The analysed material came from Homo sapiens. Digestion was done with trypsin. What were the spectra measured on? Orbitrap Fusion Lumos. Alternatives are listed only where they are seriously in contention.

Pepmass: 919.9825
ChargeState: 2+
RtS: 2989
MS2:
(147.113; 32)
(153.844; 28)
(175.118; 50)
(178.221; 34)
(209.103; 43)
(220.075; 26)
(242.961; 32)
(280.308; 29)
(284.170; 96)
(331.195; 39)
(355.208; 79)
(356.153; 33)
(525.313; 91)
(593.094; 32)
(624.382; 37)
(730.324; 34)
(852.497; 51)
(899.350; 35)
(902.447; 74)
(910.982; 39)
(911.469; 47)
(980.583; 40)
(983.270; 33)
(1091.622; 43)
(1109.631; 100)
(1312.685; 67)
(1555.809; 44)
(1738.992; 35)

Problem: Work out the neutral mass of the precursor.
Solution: Multiplying (m/z − 1.00728) by 2 gives a neutral mass of 1837.950 Da.

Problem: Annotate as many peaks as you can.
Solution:
147.113  y1
284.170  y2
355.208  y3
525.313  y5
624.382  y6
852.497  y8
980.583  y9
1109.631  y10
730.324  b7
1555.809  b15
1091.622  y10-H2O
356.153  b4-H2O
910.982  parent-H2O(2+)
911.469  parent-NH3(2+)
209.103  internal-AH

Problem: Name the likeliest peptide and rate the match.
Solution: GTSQENIEKEVVGIAHK - 99%

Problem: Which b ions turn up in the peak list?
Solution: b7 and b15.